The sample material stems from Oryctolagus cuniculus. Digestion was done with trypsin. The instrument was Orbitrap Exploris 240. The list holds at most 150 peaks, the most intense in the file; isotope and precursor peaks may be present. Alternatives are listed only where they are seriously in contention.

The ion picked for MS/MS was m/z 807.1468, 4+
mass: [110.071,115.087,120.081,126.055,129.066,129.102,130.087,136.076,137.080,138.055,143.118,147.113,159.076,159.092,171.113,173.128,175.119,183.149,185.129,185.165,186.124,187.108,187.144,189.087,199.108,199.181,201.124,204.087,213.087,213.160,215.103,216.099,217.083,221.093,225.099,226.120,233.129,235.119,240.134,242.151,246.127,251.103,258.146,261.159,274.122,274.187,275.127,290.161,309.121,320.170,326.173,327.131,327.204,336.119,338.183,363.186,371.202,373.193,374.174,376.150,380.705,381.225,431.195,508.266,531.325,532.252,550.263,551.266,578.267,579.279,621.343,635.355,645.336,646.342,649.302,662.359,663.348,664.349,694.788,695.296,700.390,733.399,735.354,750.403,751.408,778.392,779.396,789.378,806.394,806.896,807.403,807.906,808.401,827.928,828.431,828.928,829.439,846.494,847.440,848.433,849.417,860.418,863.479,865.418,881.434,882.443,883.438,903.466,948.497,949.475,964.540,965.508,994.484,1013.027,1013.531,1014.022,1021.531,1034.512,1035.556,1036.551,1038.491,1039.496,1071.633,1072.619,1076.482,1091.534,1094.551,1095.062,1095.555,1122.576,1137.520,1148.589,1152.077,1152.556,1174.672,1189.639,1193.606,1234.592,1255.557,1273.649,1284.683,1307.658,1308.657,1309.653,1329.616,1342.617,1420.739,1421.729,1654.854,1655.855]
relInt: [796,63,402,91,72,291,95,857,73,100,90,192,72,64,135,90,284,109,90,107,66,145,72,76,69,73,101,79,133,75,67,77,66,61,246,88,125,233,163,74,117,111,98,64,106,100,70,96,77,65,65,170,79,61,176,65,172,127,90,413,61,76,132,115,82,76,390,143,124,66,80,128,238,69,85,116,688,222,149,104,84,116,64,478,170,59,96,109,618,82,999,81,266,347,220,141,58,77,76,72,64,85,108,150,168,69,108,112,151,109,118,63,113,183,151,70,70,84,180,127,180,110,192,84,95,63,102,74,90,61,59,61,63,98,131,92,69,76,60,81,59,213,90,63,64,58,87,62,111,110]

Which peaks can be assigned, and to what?
147.113 is y1+; 371.202 is y3+; 508.266 is y4+; 621.343 is y5+; 750.403 is y6+; 881.434 is y7+; 1122.576 is y9+; 1193.606 is y10+; 1307.658 is y11+; 1420.739 is y12+; 779.396 is y13++; 1654.854 is y14+; 827.928 is y14++; 1013.027 is y18++; 1094.551 is y19++; 1152.077 is y20++; 225.099 is b2+; 338.183 is b3+; 550.263 is b5+; 663.348 is b6+; 380.705 is b7++; 1038.491 is b9+; 1329.616 is b12+; 129.102 is y1-H2O+; 130.087 is y1-NH3+; 883.438 is y15-H2O++; 320.170 is b3-H2O+; 532.252 is b5-H2O+; 645.336 is b6-H2O+; 635.355 is a6+; 129.066 is int(GA); 173.128 is int(SL-CO); 185.129 is int(AL); 201.124 is int(SL); 213.087 is int(PD); 221.093 is int(YG); 235.119 is int(PH); 242.151 is int(QI); 275.127 is int(HH); 326.173 is int(LPD); 336.119 is int(DYG); 373.193 is int(QIM); 374.174 is int(IME); 376.150 is int(PYD); 110.071 is imm. H; 136.076 is imm. Y; 137.080 is imm. Y M+1; 551.266 is b5+ M+1; 646.342 is b6-H2O+ M+1; 664.349 is b6+ M+1; 751.408 is y6+ M+1; 828.431 is y14++ M+1; 828.928 is y14++ M+2; 882.443 is y7+ M+1; 1013.531 is y18++ M+1; 1039.496 is b9+ M+1; 1095.062 is y19++ M+1; 1095.555 is y19++ M+2; 1308.657 is y11+ M+1; 1309.653 is y11+ M+2; 1655.855 is y14+ M+1

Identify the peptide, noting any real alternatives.
* HSLPDLPYDYGALEPHINAQIMELHHSK 0.99

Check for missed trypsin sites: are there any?
No, none.

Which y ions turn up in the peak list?
y1, y3, y4, y5, y6, y7, y9, y10, y11, y12, y13, y14, y18, y19 and y20.

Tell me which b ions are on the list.
b2, b3, b5, b6, b7, b9 and b12.